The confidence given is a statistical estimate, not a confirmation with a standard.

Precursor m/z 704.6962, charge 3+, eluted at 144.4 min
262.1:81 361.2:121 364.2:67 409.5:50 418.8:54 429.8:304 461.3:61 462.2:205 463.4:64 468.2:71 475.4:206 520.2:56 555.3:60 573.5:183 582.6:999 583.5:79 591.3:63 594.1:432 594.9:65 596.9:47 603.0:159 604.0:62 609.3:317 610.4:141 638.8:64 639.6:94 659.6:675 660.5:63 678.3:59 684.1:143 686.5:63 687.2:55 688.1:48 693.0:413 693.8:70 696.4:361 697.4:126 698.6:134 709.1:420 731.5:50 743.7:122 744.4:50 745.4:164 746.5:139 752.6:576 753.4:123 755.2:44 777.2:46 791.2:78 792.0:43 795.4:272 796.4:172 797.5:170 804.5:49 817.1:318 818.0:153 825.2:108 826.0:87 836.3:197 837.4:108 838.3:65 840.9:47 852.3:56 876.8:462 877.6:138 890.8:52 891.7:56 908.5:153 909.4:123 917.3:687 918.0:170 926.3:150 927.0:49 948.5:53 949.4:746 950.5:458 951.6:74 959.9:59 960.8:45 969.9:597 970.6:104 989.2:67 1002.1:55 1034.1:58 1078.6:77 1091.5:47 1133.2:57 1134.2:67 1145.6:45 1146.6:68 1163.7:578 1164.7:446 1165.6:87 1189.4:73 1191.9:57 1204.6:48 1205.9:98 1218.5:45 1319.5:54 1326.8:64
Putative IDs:
- (+229.16)-C(+57.02)AAGSC(+57.02)IPSAIVSFTVSR: 0.99
PTMs: a TMT 6/10/11-plex tag on the N-terminus, carbamidomethylation on C1 and carbamidomethylation on C6 | Elemental formula: C87[13C]4H151N24[15N]O28S2 | Calculated mass: 2111.0706 Da | Protein match: Membrane protein MLC1 (MLC1, Q15049) | Taxon: Homo sapiens | Observed mass: 2111.067 Da | Residues whose order the peaks leave open: C1-A2, A3-C6, P8-A10
Peak labels: 262.1 y2, 361.2 y3, 461.3 b2, 462.2 y4, 463.4 y4 M+1, 475.4 b7^2, 573.5 y11-H2O^2, 582.6 y11^2, 591.3 y5-H2O, 594.1 b10-H2O^2, 603.0 b10^2, 609.3 y5, 610.4 y5 M+1, 638.8 y12^2, 659.6 b11^2, 678.3 y6-H2O, 696.4 y6, 697.4 y6 M+1, 709.1 b12^2, 743.7 b13-H2O^2, 752.6 b13^2, 753.4 y14-H2O^2, 795.4 y7, 796.4 y7 M+1, 817.1 b14-H2O^2, 836.3 b6, 837.4 b6 M+1, 876.8 b15^2, 908.5 y8, 926.3 b16^2, 949.4 b7, 950.5 b7 M+1, 969.9 b17^2, 1145.6 y11-H2O, 1146.6 y11-NH3, 1163.7 y11, 1164.7 y11 M+1, 1204.6 b10

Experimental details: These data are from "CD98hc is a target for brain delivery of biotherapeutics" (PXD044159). The sample originates from Homo sapiens. The peptides come from proteins digested with trypsin. Fragmentation was carried out by CID, with Orbitrap Fusion as the instrument. Fragments were measured at unit resolution, so match them within 0.5 m/z.